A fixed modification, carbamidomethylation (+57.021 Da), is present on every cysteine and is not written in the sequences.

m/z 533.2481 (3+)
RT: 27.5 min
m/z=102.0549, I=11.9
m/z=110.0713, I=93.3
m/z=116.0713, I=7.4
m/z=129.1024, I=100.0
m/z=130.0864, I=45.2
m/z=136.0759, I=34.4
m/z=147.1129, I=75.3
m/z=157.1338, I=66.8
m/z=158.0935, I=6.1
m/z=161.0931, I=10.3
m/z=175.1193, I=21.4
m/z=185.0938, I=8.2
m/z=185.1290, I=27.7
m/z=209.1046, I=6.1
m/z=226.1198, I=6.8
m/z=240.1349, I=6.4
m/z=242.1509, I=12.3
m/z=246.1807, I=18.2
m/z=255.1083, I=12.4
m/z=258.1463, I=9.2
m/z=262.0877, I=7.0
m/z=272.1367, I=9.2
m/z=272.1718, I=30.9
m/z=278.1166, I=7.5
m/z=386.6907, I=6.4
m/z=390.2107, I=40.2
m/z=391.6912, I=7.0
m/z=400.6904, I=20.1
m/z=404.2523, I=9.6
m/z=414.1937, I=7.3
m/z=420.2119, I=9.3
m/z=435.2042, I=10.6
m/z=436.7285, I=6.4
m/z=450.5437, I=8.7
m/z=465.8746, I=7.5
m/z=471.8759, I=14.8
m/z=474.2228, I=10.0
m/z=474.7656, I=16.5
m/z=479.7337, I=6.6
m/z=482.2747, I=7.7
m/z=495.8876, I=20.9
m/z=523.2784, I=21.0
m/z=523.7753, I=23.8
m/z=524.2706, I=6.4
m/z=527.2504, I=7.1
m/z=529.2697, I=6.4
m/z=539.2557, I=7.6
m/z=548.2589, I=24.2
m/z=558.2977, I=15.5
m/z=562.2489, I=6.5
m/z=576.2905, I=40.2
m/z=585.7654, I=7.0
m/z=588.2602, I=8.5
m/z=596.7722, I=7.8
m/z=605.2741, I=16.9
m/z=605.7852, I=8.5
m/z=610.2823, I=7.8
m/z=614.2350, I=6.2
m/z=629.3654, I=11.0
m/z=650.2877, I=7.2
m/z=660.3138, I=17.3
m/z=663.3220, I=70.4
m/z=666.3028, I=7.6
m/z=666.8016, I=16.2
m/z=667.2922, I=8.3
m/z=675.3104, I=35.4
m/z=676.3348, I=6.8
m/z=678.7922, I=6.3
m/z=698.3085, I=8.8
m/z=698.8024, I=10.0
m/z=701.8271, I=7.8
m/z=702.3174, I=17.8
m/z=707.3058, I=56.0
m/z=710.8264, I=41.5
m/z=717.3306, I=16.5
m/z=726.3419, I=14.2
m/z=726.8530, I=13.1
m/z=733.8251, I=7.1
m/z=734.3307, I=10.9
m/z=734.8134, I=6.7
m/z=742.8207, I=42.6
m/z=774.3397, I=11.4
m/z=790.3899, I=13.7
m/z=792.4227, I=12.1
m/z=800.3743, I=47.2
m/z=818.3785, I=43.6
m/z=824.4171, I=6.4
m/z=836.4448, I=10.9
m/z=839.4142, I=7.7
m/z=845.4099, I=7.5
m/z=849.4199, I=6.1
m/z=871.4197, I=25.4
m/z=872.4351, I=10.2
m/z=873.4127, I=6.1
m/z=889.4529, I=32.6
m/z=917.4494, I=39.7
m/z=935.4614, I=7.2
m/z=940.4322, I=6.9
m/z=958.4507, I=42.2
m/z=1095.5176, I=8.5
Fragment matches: y1 +R = 175.1193; y4 +GTG = 390.2107; y5 +W = 576.2905; y6 +S = 663.3220; y7 +H = 800.3743; y7++ = 400.6904; y8 +A = 871.4197; y9 +S = 958.4507; y9++ = 479.7337; y10 +H = 1095.5176; y10++ = 548.2589; y11++ +N = 605.2741; y14++ +SGM = 742.8207; b3 +LSG = 258.1463; y1-NH3 = 158.0935; y7-H2O++ = 391.6912; y9-H2O = 940.4322; y10-H2O++ = 539.2557; y11-NH3++ = 596.7722; y14-H2O++ = 733.8251; b3-H2O = 240.1349; p-H2O+++ = 527.2504; imm H = 110.0713; y14-H2O++ isotope = 734.3307
Ranking:
1. LSGMNHSAHSWGTGR (confidence 0.99)
Calculated monoisotopic mass: 1596.7216 Da; Precursor mass error: +0.6 ppm; Share of listed intensity explained: 31%

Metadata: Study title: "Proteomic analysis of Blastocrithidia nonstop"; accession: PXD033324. Sample conditions: organism: Blastocrithidia nonstop; strain: p57; material: cells; extract: tryptic peptides (FASP). Cleaved with trypsin. MS2 spectra: HCD, acquired on LTQ Orbitrap Elite.